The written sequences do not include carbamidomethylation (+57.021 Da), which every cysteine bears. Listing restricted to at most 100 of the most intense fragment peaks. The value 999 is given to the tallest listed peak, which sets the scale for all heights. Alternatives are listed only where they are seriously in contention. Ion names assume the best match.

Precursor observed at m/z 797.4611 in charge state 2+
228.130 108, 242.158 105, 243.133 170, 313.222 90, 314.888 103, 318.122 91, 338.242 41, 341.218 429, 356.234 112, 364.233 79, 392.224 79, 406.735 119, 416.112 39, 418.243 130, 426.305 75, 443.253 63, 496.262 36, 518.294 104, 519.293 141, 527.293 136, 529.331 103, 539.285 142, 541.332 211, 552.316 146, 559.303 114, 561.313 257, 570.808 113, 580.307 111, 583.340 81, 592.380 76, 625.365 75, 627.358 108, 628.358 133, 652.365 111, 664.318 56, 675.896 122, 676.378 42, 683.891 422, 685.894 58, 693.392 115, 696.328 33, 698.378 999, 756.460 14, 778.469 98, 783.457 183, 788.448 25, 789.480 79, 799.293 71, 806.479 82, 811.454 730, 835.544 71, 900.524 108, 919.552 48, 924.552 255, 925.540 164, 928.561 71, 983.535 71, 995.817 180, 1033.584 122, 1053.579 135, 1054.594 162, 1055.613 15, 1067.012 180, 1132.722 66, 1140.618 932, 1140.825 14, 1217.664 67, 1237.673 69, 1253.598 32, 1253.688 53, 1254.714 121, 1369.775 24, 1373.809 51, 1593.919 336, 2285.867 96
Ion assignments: 698.378 -> y(5) | 1140.618 -> y(9) | 811.454 -> y(6) | 341.218 -> b(4) | 683.891 -> y(11)(2+) | 561.313 -> y(4) | 924.552 -> y(7) | 541.332 -> b(6) | 783.457 -> b(8) | 243.133 -> internal EI | 527.293 -> y(8)(2+) | 1053.579 -> y(8) | 1033.584 -> b(10) | 570.808 -> y(9)(2+) | 652.365 -> b(7)-H2O | 228.130 -> b(3) | 627.358 -> y(10)(2+) | 518.294 -> y(8)-H2O(2+) | 318.122 -> y(2)-NH3 | 313.222 -> a(4) | 364.233 -> internal ILH | 1253.688 -> y(10) | 788.448 -> prec-H2O(2+)
Peptide matches:
- AGVLLSEILHLLCR	confident
PTMs: only the fixed ones | Elemental formula: C71H124N20O19S | Organism: Mus musculus | Neutral mass: 1592.908 Da | Stretches of unproven order: A1-V3, L11-R14

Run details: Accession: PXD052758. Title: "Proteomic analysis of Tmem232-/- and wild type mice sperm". Sample organism: Mus musculus. Sample details: material: sperm from caudal epididymis; time: 8 weeks old; multiplexed genotypes: Tmem232 knockout and wild type. Enzymatic digestion was performed using trypsin. What were the spectra measured on? timsTOF Pro. Peaks come from MaxQuant's processed lists, in which most multiply charged fragments are given as 1+.